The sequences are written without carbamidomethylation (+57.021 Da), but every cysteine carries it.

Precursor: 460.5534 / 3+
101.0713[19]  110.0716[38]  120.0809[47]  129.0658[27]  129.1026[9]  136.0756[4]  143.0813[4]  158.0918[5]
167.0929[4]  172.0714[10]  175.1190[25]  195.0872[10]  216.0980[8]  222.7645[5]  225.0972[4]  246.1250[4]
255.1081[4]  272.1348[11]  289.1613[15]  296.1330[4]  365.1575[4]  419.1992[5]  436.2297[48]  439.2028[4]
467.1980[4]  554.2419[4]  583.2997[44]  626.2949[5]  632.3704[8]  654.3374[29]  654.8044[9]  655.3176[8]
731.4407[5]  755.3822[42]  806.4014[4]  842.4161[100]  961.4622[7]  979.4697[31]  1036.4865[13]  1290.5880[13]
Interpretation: AGNTGHSTAFFNR (0.99)
Elemental formula: C59H86N20O19
Calculated monoisotopic mass: 1378.6378 Da
Mass error: +0.4 ppm
Observed mass: 1378.638 Da
Residues whose order the peaks leave open: N3-T4
Peak identities:
  842.4161 y7
  436.2297 y3
  120.0809 imm F
  583.2997 y4
  755.3822 y6
  110.0716 imm H
  979.4697 y8
  654.3374 y5
  129.0658 b2
  175.1190 y1
  101.0713 a2
  289.1613 y2
  1290.5880 y12-H2O
  1036.4865 y9
  272.1348 y2-NH3
  195.0872 internal GH
  172.0714 internal GN
  654.8044 y12^2
  216.0980 internal NT
  961.4622 y8-H2O
  626.2949 y11^2
  158.0918 y1-NH3
  419.1992 y3-NH3
  296.1330 internal TGH
  167.0929 internal GH-CO
  225.0972 b3-H2O

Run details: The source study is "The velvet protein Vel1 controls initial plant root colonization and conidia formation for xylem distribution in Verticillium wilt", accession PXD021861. Taxonomy: Verticillium dahliae JR2. Sample details: strain: JR2; material: mycelium; medium: potato dextrose medium; time: 72 h growth; extract: GFP-Trap affinity pull-down. Proteins were digested with trypsin. The mass spectrometer used for acquisition was Q Exactive HF. Multiply charged fragments may be listed at their singly charged m/z, since the data were charge-deconvoluted.